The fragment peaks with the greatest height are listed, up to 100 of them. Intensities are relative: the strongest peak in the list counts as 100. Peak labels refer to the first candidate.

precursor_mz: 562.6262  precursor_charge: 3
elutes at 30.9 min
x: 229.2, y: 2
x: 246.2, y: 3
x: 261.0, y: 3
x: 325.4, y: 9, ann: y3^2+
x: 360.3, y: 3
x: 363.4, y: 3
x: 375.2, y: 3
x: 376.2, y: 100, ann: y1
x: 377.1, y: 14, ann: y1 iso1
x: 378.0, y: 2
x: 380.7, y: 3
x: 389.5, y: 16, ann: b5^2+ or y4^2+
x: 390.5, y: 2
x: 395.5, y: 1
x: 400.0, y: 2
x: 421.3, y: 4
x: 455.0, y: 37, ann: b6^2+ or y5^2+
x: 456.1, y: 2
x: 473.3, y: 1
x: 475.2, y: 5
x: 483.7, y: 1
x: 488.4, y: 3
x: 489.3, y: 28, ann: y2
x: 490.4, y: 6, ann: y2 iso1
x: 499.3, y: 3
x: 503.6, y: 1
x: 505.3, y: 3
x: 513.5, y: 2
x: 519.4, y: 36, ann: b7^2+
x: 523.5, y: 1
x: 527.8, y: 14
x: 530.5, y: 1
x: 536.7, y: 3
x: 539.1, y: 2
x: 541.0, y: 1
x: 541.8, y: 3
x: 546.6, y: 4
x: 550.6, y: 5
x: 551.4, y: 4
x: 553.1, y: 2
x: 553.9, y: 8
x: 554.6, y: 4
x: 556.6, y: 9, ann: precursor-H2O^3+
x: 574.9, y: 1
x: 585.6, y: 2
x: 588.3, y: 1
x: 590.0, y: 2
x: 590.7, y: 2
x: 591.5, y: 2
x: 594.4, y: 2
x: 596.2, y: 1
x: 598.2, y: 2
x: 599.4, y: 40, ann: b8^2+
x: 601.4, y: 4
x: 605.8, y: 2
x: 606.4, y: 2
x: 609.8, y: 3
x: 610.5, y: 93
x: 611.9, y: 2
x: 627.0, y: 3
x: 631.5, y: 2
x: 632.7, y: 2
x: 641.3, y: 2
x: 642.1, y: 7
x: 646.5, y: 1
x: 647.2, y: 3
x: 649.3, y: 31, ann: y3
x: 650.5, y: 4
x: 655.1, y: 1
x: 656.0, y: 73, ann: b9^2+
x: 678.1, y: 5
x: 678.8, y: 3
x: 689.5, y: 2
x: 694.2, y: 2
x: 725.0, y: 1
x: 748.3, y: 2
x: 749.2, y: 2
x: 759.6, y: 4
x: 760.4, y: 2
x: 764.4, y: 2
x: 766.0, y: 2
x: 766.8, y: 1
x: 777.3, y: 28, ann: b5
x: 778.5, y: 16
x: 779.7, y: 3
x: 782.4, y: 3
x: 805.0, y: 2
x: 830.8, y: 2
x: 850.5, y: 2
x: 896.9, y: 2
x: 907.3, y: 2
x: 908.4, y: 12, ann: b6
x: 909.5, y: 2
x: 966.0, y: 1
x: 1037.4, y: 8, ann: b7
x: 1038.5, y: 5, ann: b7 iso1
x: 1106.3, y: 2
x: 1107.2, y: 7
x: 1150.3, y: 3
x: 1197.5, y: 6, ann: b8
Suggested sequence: [TMT6plex]-DGFEVMEC[Carbamidomethyl]IK[TMT6plex]
Chance of being right: 99%
Formula: C68[13C]8H122N14[15N]2O22S2
Monoisotopic mass: 1684.8570 Da
Precursor error: -0.1 ppm
Intensity explained: 58%
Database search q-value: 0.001
Protein match: WD repeat-containing protein 70 (WDR70, Q9NW82)
Protein positions: 259-268
Order not fixed by the main ion series: D1-V5

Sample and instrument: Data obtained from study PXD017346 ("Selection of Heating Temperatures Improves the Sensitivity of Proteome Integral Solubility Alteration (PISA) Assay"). The sample under study is from Homo sapiens. The protease used was trypsin. Spectra were recorded on Orbitrap Fusion using CID fragmentation. Fragment m/z values are accurate only to about 0.5.